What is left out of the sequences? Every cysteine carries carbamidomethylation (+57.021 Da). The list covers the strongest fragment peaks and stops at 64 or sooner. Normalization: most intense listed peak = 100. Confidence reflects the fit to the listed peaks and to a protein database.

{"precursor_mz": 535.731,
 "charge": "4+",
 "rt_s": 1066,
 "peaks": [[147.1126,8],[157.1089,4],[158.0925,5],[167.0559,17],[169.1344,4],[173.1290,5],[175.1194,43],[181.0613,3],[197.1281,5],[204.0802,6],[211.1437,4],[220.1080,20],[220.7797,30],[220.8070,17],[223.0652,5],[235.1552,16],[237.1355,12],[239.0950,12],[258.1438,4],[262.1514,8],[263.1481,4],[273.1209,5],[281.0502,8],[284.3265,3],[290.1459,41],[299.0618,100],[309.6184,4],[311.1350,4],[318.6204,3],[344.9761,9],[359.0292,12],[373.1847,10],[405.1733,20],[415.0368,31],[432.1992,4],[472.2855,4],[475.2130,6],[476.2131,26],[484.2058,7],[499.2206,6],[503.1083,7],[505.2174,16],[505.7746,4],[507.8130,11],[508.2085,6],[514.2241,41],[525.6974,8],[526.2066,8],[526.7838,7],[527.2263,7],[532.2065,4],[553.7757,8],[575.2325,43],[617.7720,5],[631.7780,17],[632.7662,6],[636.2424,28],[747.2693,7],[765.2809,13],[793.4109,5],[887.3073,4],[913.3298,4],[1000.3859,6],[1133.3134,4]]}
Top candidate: (+26)-VHKECCHGDLLECADDR
Probability correct: 45%
Next best: nothing close
Measured neutral mass: 2138.895 Da
Ion assignments: y1-H2O+ = 157.1089, y1-NH3+ = 158.0925, y1+ = 175.1194, a2+ = 235.1552, b2+ = 263.1481, y2-NH3+ = 273.1209, y2+ = 290.1459, y5-H2O++ = 309.6184, y5++ = 318.6204, y3+ = 405.1733, y4+ = 476.2131, b9++ = 575.2325, b10++ = 631.7780, y5+ = 636.2424, y6-H2O+ = 747.2693, y6+ = 765.2809

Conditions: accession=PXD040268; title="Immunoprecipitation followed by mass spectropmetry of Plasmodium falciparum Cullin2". The sample originates from Plasmodium falciparum 3D7. The peptides come from proteins digested with trypsin. Instrument used: Q Exactive HF. Fragmentation used: HCD.